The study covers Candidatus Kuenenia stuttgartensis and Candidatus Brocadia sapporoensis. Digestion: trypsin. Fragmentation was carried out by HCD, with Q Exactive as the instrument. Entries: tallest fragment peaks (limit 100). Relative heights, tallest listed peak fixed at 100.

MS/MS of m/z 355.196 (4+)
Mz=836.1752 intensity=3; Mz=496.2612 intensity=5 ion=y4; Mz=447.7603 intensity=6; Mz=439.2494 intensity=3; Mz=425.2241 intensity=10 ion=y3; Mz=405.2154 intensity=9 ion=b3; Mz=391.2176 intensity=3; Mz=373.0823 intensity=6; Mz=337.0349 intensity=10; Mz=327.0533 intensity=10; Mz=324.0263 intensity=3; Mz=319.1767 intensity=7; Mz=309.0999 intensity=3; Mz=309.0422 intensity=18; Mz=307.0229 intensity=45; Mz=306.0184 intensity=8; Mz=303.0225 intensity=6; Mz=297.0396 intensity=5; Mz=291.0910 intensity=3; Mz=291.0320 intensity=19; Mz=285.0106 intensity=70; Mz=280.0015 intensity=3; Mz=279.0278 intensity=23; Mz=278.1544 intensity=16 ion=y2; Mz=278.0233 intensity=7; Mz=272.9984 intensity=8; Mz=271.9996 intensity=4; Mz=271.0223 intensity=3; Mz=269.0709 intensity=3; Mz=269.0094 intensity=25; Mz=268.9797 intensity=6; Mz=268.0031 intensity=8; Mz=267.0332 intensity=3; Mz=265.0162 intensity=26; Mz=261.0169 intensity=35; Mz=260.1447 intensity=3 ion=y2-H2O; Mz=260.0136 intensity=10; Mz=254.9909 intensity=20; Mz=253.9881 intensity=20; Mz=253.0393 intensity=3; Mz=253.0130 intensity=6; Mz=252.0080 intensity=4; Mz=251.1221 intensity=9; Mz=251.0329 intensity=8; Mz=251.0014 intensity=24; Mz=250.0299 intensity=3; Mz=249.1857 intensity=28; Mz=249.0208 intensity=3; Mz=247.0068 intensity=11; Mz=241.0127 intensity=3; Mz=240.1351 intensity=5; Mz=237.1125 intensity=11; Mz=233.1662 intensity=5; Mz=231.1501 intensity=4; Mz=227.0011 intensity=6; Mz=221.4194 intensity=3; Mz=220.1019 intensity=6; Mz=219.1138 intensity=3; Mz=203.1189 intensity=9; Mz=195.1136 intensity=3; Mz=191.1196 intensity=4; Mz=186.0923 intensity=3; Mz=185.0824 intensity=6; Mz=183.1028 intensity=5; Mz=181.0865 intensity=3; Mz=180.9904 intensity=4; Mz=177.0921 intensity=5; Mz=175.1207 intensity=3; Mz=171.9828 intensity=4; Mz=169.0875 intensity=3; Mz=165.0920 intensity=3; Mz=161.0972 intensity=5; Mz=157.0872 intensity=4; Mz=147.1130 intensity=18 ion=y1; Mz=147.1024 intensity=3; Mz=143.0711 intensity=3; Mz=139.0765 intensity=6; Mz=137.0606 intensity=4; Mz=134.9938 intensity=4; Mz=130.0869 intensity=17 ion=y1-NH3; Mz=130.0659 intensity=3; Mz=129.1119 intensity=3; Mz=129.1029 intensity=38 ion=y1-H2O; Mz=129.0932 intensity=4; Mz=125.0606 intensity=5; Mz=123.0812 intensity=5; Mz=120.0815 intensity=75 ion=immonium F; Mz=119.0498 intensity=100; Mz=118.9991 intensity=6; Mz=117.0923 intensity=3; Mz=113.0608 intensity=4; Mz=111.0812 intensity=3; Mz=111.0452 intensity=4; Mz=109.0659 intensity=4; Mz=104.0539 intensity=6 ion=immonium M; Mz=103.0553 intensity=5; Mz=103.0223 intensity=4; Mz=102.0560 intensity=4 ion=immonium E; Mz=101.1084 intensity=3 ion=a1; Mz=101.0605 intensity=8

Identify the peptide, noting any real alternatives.
KFEKEFLAFMK (0.98)

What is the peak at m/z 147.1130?
m/z 147.1130 represents y1, namely the last residue (K), charge 1+.

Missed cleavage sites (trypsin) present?
Yes, 2; the enzyme did not cut after K1 and K4.

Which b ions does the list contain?
b3.

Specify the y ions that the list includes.
y1, y2, y3 and y4.